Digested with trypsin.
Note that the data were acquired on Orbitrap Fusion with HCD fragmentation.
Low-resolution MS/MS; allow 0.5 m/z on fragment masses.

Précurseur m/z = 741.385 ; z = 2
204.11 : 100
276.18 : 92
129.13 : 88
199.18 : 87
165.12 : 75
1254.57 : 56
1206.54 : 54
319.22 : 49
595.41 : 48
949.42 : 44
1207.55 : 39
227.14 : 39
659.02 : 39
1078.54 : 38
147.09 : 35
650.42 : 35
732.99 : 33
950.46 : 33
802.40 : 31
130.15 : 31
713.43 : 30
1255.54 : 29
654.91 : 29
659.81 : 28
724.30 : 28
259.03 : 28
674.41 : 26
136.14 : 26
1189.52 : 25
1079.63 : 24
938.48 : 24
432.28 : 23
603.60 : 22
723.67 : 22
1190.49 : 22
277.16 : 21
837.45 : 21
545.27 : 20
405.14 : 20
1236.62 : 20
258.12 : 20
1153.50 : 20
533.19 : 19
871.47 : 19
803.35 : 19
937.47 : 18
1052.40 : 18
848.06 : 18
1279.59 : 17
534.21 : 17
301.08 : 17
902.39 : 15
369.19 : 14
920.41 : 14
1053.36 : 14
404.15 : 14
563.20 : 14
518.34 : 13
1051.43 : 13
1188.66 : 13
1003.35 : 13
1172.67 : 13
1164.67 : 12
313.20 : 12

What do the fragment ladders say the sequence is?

With m/z 741.385 and charge 2+, the precursor has a neutral mass of 1480.755 Da.

y series, reading in from the C-terminus, initial value water plus a proton (19.018):
y1 147.09: +128.07 = K/Q
y2 204.11: +57.02 = G
y3 319.22: +115.11 = D
y4 432.28: +113.06 = L/I
y5 545.27: +112.99 = L/I
y6 674.41: +129.14 = E
y7 802.40: +127.99 = K/Q
y8 949.42: +147.02 = F
y9 1078.54: +129.12 = E
y10 1206.54: +128.00 = K/Q
Mass difference, last y ion to MH+: 275.22 = a gap, perhaps F + K/Q, or K/Q + M(+15.99)

In the b series, reading runs from the N-terminus and begins at a proton (1.007):
b2 276.18: +275.17 = a gap, perhaps F + K/Q, or K/Q + M(+15.99)
b3 404.15: +127.97 = K/Q
b4 533.19: +129.04 = E
b(n) 937.47: +404.28 = a gap, left open

That gives <275.17>(K/Q)EF(K/Q)ELLDG(K/Q); these steps do not settle the rest. Any L could be I.

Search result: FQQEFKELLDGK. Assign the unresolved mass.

- FQ: calculated 275.127, observed 275.17
Total: 1480.756 Da calculated, 1480.755 Da from the precursor.

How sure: 0.99
Fragment matches: y1+ = 147.09, y2+ = 204.11, y3+ = 319.22, y4+ = 432.28, y5+ = 545.27, y6+ = 674.41, y7+ = 802.40, y8+ = 949.42, y9+ = 1078.54, y10+ = 1206.54, b2+ = 276.18, b3+ = 404.15, b4+ = 533.19, b7+ = 937.47, y1-H2O+ = 129.13, y3-H2O+ = 301.08, y10-H2O+ = 1188.66, y10-NH3+ = 1189.52, b2-H2O+ = 258.12, b2-NH3+ = 259.03, b7-NH3+ = 920.41, y7+ iso1 = 803.35, y8+ iso1 = 950.46, y9+ iso1 = 1079.63, y10-NH3+ iso1 = 1190.49, y10+ iso1 = 1207.55